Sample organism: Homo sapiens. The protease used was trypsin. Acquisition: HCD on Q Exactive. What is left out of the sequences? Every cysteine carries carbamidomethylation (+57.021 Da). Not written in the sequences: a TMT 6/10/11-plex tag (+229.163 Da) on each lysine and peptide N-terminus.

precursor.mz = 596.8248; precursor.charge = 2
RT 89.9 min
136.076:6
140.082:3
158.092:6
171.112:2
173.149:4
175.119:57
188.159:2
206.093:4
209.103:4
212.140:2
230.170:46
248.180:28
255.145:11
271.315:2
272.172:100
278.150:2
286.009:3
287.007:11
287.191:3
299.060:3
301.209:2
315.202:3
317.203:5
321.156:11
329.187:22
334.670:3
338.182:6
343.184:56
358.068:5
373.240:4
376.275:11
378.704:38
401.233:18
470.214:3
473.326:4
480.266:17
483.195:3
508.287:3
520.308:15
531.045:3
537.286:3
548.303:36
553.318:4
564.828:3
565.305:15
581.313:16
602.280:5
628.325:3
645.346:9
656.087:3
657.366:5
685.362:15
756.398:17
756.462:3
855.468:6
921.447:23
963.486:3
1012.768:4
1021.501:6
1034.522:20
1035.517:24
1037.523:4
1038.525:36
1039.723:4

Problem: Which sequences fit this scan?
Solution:
* GNFHAVYR, 99%

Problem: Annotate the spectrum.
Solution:
- 136.076: Y immonium
- 158.092: y1-NH3+
- 175.119: y1+
- 230.170: intact tag
- 287.191: b1+
- 321.156: y2-NH3+
- 334.670: b4-NH3++
- 338.182: y2+
- 343.184: b4++
- 373.240: a2+
- 378.704: b5++
- 401.233: b2+
- 470.214: int(NFHA)
- 508.287: y4+
- 520.308: a3+
- 548.303: b3+
- 628.325: y5-NH3+
- 645.346: y5+
- 657.366: a4+
- 685.362: b4+
- 756.398: b5+
- 855.468: b6+